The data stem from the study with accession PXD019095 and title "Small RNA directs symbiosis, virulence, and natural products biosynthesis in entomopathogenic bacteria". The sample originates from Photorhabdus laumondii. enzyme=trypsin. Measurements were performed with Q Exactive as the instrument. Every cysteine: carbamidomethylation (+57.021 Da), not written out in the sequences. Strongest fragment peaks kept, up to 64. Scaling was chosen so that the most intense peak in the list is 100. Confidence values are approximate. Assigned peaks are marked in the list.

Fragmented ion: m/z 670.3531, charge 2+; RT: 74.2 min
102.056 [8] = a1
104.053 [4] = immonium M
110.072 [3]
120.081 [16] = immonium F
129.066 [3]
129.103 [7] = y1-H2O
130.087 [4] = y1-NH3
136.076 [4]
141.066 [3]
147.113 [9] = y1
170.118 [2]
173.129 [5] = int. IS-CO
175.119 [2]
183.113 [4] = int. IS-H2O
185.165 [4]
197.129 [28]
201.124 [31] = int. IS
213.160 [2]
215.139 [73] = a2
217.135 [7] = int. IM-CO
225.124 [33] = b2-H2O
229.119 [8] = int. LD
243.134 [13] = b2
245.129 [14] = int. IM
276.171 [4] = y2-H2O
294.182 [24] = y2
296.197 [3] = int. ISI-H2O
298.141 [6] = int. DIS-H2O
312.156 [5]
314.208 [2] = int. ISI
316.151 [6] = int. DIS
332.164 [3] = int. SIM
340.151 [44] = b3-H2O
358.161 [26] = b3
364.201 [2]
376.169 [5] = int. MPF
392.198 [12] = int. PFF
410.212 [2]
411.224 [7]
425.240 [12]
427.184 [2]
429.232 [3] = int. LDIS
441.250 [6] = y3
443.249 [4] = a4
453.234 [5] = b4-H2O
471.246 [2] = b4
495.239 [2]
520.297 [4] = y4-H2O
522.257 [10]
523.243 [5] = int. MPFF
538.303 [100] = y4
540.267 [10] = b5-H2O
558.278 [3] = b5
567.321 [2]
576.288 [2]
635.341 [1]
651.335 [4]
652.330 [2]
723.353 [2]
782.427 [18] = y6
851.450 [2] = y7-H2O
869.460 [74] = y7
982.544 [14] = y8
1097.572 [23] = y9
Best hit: ELDISIMPFFK
Posterior probability: 99%
Mass error: +1.7 ppm | Matched intensity: 86% | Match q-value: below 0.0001 | Species: Photorhabdus laumondii | Observed mass: 1338.692 Da | Residues the ladder does not order: E1-L2, I6-M7